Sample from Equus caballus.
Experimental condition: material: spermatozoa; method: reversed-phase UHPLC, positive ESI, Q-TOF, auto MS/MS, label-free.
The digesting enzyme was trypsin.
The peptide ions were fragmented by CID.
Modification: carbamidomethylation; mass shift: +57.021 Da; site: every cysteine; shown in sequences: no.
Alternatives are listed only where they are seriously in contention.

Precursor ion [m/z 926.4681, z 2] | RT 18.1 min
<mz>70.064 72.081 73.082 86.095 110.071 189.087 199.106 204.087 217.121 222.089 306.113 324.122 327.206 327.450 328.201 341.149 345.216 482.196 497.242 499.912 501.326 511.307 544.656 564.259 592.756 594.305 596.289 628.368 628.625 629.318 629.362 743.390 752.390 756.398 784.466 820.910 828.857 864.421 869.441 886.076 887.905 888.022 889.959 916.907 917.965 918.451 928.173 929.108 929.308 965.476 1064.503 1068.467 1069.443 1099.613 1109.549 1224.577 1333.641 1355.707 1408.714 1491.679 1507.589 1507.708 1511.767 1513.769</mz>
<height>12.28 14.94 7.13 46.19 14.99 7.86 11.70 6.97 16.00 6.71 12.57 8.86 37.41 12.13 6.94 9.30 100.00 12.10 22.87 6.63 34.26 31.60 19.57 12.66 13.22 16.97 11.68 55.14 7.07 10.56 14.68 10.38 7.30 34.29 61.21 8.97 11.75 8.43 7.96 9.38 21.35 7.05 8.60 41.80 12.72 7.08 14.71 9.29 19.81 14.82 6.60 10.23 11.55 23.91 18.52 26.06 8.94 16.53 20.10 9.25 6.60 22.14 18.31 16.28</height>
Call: RNPEPWETVDPSVPTK
Posterior probability: 90%
PTMs: none
Molecular formula: C82H126N22O27
Calculated mass: 1850.9163 Da
Precursor mass error: +2.9 ppm
Intensity explained: 33%
Bond coverage: 5 of 15
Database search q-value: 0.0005
Annotated peaks: imm P = 70.064; imm V = 72.081; y3-H2O = 327.206; internal NPE = 341.149; y3 = 345.216; b4 = 497.242; b5 = 594.305; y6 = 628.368; y7 = 743.390; prec-NH3++ = 917.965; b9 = 1109.549; b10 = 1224.577; y12 = 1355.707; b13 = 1507.708